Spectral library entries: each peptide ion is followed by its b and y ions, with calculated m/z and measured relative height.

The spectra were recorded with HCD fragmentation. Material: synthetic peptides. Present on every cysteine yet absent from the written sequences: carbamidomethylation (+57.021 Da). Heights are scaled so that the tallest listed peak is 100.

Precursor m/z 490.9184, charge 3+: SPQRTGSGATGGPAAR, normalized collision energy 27
<pre>
207.627   16% y4^2
235.130   12% b4^2
315.172   31% y7^2
414.246   34% y4
421.709   38% b9^2
471.267   31% y5
472.233   19% b10^2
528.289   100% y6
579.802   13% y13^2
629.337   61% y7
643.832   29% y14^2
714.353   16% b7
771.374   13% b8
842.411   39% b9
</pre>

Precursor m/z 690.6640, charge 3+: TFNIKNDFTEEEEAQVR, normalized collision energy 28
<pre>
175.119   28% y1
237.145   1% y4^2
249.123   49% b2
274.187   27% y2
301.666   1% y5^2
363.166   29% b3
366.188   2% y6^2
402.246   34% y3
417.211   3% b7^2
430.709   1% y7^2
473.283   76% y4
476.250   14% b4
490.745   5% b8^2
495.230   2% y8^2
541.269   10% b9^2
545.754   6% y9^2
602.326   88% y5
604.345   5% b5
605.791   8% b10^2
670.312   10% b11^2
718.388   4% b6
731.368   100% y6
734.833   5% b12^2
797.871   20% y13^2
799.354   4% b13^2
833.415   26% b7
854.413   10% y14^2
860.411   94% y7
911.434   45% y15^2
980.484   27% b8
984.969   3% y16^2
989.453   47% y8
1081.531   14% b9
1090.501   24% y9
1210.574   11% b10
1237.570   2% y10
1339.616   3% b11
1466.639   4% y12
1468.659   1% b12
</pre>

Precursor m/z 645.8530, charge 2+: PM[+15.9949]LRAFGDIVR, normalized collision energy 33
<pre>
175.119   76% y1
245.095   9% b2
274.187   5% y2
387.271   100% y3
452.721   10% b8^2
467.267   4% y8^2
502.298   3% y4
509.263   7% b9^2
514.281   5% b4
523.809   18% y9^2
558.797   4% b10^2
559.320   7% y5
585.318   4% b5
597.327   4% y10^2
706.388   9% y6
732.386   2% b6
777.425   18% y7
904.435   30% b8
1017.519   8% b9
1116.587   10% b10
</pre>

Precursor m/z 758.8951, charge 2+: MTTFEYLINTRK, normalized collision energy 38
<pre>
147.113   3% y1
233.095   24% b2
303.214   6% y2
334.143   8% b3
404.262   11% y3
454.272   3% y7^2
518.305   45% y4
518.793   3% y8^2
592.327   2% y9^2
610.254   3% b5
631.389   63% y5
642.851   2% y10^2
744.473   65% y6
907.536   100% y7
1036.579   79% y8
1183.647   44% y9
1284.695   30% y10
1385.742   10% y11
</pre>

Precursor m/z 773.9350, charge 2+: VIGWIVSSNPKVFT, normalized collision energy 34
<pre>
120.066   8% y1
213.160   100% b2
267.134   25% y2
270.181   68% b3
366.202   2% y3
456.261   84% b4
494.297   7% y4
569.345   22% b5
591.350   95% y5
668.413   5% b6
705.393   9% y6
755.445   2% b7
792.425   9% y7
879.457   33% y8
956.520   2% b9
978.525   44% y9
1091.609   32% y10
1181.668   2% b11
1277.689   3% y11
1280.736   6% b12
1334.710   29% y12
</pre>

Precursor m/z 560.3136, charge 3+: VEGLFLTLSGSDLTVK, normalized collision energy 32
<pre>
147.113   61% y1
229.118   100% b2
246.181   14% y2
286.140   45% b3
347.229   17% y3
399.224   15% b4
460.313   18% y4
546.292   30% b5
659.376   15% b6
662.372   10% y6
719.393   32% y7
806.425   86% y8
919.509   65% y9
1020.557   95% y10
1133.641   20% y11
</pre>

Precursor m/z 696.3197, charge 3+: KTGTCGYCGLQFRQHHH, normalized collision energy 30
<pre>
156.077   100% y1
230.150   6% b2
293.136   14% y2
660.312   5% y10^2
741.844   5% y11^2
770.355   14% y12^2
829.382   6% b14^2
850.370   16% y13^2
897.912   43% b15^2
900.894   6% y14^2
929.405   47% y15^2
966.441   81% b16^2
979.928   48% y16^2
</pre>

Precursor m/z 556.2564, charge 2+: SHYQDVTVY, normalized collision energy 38
<pre>
182.081   89% y1
225.098   100% b2
258.614   2% b4^2
281.150   15% y2
316.127   5% b5^2
388.162   74% b3
416.185   8% b7^2
516.220   29% b4
631.247   86% b5
730.315   22% b6
831.363   9% b7
930.432   1% b8
</pre>

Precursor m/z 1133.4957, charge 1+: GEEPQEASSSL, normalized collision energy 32
<pre>
187.071   29% b2
219.134   8% y2
306.166   7% y3
316.114   25% b3
541.225   17% b5
593.278   10% y6
670.268   36% b6
741.305   42% b7
818.389   100% y8
828.337   16% b8
915.369   8% b9
1002.401   8% b10
</pre>

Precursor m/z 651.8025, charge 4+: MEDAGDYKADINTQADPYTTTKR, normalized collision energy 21
<pre>
175.119   1% y1
261.090   32% b2
376.117   9% b3
427.886   1% y11^3
433.740   27% y7^2
447.154   6% b4
455.684   1% b8^2
465.900   1% y12^3
491.254   2% y8^2
503.595   1% y13^3
504.176   1% b5
505.309   1% y4
526.772   4% y9^2
548.716   2% b10^2
590.801   5% y10^2
605.258   2% b11^2
606.357   2% y5
608.315   1% y16^3
619.203   6% b6
641.325   10% y11^2
662.280   4% b12^2
662.669   21% y17^3
698.347   7% y12^2
701.011   3% y18^3
712.804   3% b13^2
720.019   25% y19^3
743.698   16% y20^3
754.889   3% y13^2
769.420   1% y6
776.833   2% b14^2
782.040   100% y21^3
812.402   2% y14^2
825.054   41% y22^3
847.921   4% y15^2
866.473   6% y7
869.865   5% b16^2
910.361   1% b8
981.500   2% y8
1052.537   1% y9
1096.425   2% b10
1209.509   2% b11
</pre>